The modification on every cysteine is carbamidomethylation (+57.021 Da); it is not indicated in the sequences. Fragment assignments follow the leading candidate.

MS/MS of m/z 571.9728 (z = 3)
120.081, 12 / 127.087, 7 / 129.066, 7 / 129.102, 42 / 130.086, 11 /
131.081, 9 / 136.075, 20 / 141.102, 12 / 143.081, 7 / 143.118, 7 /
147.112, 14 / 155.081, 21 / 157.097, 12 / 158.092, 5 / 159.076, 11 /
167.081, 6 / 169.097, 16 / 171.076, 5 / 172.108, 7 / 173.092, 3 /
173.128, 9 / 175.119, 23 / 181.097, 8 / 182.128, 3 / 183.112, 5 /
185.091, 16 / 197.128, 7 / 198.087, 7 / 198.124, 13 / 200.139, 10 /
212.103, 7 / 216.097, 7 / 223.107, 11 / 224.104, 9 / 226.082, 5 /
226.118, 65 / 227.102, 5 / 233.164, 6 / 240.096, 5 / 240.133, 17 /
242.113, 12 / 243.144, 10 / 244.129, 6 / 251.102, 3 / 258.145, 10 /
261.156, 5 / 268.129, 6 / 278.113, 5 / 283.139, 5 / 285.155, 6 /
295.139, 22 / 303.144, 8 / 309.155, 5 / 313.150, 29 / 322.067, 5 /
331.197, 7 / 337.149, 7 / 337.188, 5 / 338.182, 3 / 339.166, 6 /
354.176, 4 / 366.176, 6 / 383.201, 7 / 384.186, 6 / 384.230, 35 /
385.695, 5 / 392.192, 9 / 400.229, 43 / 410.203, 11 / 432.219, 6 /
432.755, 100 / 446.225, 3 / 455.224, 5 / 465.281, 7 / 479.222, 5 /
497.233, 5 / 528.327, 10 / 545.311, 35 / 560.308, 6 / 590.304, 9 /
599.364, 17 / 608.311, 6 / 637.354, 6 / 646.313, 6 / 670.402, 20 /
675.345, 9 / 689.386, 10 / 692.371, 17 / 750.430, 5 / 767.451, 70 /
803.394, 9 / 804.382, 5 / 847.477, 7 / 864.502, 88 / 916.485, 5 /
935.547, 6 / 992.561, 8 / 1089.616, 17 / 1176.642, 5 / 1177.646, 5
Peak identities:
400.229	y4
528.327	y5
599.364	y6
670.402	y7
767.451	y8
384.230	y8 2+
864.502	y9
432.755	y9 2+
935.547	y10
992.561	y11
1089.616	y12
545.311	y12 2+
1176.642	y13
637.354	y14 2+
129.066	b2
226.118	b3
354.176	b4
383.201	y4-NH3
750.430	y8-NH3
847.477	y9-NH3
337.149	b4-NH3
198.124	a3
127.087	internal GP-CO
141.102	internal AP-CO
143.081	internal AA
155.081	internal GP
157.097	internal SP-CO
167.081	internal SP-H2O
169.097	internal AP
185.091	internal SP
198.087	internal QS-H2O
200.139	internal AK
216.097	internal QS
224.104	internal SPG-H2O
240.133	internal PAA
242.113	internal SPG
283.139	internal GPQ
295.139	internal PQS-H2O
313.150	internal PQS
337.188	internal APPA
339.166	internal PSPG
410.203	internal PQSP
465.281	internal PPAAK
497.233	internal PQSPS
1177.646	y13 isotope
Assignment: AGPQSPSPGAPPAAKPARG (0.99)
Modifications: none | Theoretical neutral mass: 1712.8958 Da | Matched intensity: 65% | Protein: Tetraspanin-10 (TSPAN10, Q9H1Z9) | Position in protein: 337-355 | Species: Homo sapiens | Precursor neutral mass: 1712.897 Da | Order taken from the database: A1-G2, P16-G19

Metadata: The sample derives from Homo sapiens. The spectra were recorded with HCD fragmentation.